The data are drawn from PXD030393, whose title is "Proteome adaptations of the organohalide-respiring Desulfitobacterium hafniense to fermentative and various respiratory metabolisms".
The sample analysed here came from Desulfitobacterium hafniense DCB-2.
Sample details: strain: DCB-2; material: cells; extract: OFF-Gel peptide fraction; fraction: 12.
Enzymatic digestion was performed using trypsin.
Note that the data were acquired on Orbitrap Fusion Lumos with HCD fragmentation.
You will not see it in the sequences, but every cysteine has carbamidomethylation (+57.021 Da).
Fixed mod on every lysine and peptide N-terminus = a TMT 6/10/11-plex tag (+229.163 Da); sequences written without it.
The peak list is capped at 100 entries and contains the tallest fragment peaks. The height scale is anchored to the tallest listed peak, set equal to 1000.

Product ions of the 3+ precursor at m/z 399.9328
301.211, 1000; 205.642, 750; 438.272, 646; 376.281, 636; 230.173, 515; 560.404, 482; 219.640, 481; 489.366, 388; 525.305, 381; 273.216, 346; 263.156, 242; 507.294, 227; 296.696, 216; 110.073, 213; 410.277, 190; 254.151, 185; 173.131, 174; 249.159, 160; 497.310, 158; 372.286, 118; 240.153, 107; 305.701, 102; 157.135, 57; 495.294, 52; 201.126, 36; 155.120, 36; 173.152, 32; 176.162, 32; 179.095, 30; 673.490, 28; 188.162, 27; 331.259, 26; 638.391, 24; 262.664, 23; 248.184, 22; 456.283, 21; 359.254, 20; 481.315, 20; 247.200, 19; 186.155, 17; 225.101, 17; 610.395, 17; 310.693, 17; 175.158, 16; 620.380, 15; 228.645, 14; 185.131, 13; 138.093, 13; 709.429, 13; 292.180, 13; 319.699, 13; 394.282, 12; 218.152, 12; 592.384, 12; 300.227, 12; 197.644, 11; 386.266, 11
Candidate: AHSIALK
Confidence: 99%
Competing matches: none close
Molecular formula: C49[13C]8H98N12[15N]2O13 | Error: +9.9 ppm | Backbone bonds with an ion: 6 of 6 | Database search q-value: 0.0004 | Protein's organism: Desulfitobacterium hafniense | Order not shown by the fragments: none
Ion assignments: 110.07 -> Imm-H, 157.14 -> internal IA-CO, 173.13 -> internal SI-CO, 185.13 -> internal IA, 201.13 -> internal SI, 219.64 -> b2++, 225.10 -> internal HS, 230.17 -> tag ion, 254.15 -> b3-H2O++, 263.16 -> b3++, 273.22 -> a1, 301.21 -> b1, 310.69 -> b4-H2O++, 319.70 -> b4++, 359.25 -> y1-NH3, 376.28 -> y1, 410.28 -> a2, 438.27 -> b2, 489.37 -> y2, 497.31 -> a3, 507.29 -> b3-H2O, 525.31 -> b3, 560.40 -> y3, 610.40 -> a4, 620.38 -> b4-H2O, 638.39 -> b4, 673.49 -> y4, 709.43 -> b5